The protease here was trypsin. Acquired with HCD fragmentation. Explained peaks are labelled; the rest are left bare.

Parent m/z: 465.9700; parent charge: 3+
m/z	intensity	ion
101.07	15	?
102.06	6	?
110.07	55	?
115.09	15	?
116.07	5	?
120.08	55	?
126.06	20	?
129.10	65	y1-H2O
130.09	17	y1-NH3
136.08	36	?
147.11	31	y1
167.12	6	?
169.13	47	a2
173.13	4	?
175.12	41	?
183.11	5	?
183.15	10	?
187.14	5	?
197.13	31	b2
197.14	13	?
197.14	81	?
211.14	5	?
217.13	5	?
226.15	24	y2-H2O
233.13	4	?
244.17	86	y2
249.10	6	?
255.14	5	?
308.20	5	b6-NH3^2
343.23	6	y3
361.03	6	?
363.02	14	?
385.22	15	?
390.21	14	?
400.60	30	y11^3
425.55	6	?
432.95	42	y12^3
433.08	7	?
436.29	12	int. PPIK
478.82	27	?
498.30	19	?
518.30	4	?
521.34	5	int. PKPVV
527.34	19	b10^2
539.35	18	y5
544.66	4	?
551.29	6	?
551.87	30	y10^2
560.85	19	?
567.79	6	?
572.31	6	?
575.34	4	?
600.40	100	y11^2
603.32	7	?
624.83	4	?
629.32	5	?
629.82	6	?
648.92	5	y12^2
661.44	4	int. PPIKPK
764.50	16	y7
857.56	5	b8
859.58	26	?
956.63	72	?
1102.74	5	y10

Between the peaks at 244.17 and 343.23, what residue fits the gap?
Spacing 99.06 -> valine (V), residue mass 99.07.

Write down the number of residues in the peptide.
Length: 13 residues.

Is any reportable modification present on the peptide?
No modification to report.

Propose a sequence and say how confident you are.
VPPPIKPKPVVPK, probability 90%